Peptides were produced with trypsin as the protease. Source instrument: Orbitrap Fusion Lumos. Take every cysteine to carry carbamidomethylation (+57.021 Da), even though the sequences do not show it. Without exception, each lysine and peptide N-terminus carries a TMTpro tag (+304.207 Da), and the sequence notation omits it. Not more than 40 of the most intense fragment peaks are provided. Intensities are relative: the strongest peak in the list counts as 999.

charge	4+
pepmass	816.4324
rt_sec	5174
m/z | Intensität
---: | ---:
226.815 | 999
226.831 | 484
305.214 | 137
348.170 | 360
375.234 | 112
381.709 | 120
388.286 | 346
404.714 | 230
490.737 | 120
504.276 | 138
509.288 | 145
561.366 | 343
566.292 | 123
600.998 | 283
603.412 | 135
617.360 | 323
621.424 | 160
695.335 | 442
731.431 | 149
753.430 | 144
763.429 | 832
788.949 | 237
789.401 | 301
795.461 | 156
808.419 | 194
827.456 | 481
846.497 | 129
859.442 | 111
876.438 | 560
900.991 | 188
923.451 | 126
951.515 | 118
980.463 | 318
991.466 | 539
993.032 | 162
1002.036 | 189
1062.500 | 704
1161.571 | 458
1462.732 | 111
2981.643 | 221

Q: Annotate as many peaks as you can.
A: 763.429 b8^2 | 1062.500 y10 | 876.438 y8 | 991.466 y9 | 827.456 b9^2 | 1161.571 y11 | 695.335 b3 | 561.366 internal-KQ | 617.360 y5 | 980.463 b6 | 789.401 y7 | 808.419 b4 | 1002.036 b12^2 | 900.991 b10^2 | 993.032 b12-H2O^2 | 504.276 y4 | 305.214 cleaved tag | 603.412 internal-GIK | 923.451 b5 | 566.292 b2 | 951.515 b11^2 | 375.234 y3 | 1462.732 y14 | 859.442 b5-CH4SO

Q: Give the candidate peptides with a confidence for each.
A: M(ox)NELDGIKQFTTVVADSGDIESIR [99%]